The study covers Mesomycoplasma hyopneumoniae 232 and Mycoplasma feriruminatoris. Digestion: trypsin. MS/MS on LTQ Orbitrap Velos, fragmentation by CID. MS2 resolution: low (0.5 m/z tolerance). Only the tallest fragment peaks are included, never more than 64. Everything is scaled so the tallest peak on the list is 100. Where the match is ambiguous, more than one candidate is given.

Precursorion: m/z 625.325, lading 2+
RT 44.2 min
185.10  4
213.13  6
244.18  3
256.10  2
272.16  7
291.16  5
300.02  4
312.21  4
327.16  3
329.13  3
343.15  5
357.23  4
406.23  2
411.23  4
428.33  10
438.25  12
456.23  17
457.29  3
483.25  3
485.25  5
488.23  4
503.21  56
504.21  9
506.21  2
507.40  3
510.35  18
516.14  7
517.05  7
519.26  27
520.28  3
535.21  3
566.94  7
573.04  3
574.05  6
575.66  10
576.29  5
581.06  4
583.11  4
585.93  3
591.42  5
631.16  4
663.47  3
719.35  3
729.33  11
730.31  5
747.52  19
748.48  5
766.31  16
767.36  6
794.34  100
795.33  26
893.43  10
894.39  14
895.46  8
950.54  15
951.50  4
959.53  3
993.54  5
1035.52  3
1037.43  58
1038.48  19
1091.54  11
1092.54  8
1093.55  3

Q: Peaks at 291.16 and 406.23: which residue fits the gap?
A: Gap: 115.07 | Match: aspartate (D) | Residue mass: 115.03

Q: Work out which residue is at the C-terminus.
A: Residue: lysine (K).

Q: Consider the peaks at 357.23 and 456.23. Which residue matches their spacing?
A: The match is valine (V): gap 99.00, residue mass 99.07.

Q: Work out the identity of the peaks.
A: {"a2": 185.10, "b2": 213.13, "a3": 272.16, "y3": 291.16, "a4": 329.13, "b4": 357.23, "y4": 406.23, "a5": 428.33, "b5-18": 438.25, "b5": 456.23, "b5 iso1": 457.29, "y5-18": 485.25, "y5": 503.21, "y5 iso1": 504.21, "y10-18^2+": 510.35, "y10^2+": 519.26, "y11^2+": 575.66, "a7": 719.35, "b7-18": 729.33, "b7": 747.52, "b7 iso1": 748.48, "y7": 794.34, "y7 iso1": 795.33, "y8": 893.43, "y9": 950.54, "y9 iso1": 951.50, "b9": 959.53, "y10": 1037.43, "y10 iso1": 1038.48}

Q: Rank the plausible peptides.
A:
* VLSGVYQPDSGK: confident

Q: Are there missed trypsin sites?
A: Zero.